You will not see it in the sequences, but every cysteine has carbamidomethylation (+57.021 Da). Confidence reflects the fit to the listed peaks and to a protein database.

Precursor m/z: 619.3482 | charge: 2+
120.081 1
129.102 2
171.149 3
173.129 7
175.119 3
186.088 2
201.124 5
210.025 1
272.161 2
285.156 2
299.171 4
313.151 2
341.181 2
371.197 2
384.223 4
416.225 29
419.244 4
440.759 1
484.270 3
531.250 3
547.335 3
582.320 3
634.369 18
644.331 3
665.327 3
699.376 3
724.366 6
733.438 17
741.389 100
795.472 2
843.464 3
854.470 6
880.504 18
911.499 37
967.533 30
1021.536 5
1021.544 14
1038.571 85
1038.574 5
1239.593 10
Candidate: VVQGLPIDGPSR [almost certain]
PTMs: none
Formula: C54H92N16O17
Monoisotopic mass: 1236.6826 Da
Mass error: -0.6 ppm
Explained intensity: 48%
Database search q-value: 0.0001
Neutral mass: 1236.682 Da
Labelled peaks:
a2: 171.149
y1: 175.119
QG internal: 186.088
VQG internal: 285.156
QGL internal: 299.171
y7^2+: 371.197
b4: 384.223
y4: 416.225
y5: 531.250
y6: 644.331
y7-NH3: 724.366
y7: 741.389
y8: 854.470
y9: 911.499
y10-H2O: 1021.544

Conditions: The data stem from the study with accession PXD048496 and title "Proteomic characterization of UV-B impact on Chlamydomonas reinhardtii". The material is from Chlamydomonas reinhardtii. Recorded for this sample: material: cells, membrane-enriched pellet; treatment: UV-B; time: 16 h; medium: High Salt Medium. The protease here was trypsin. Run on Q Exactive HF.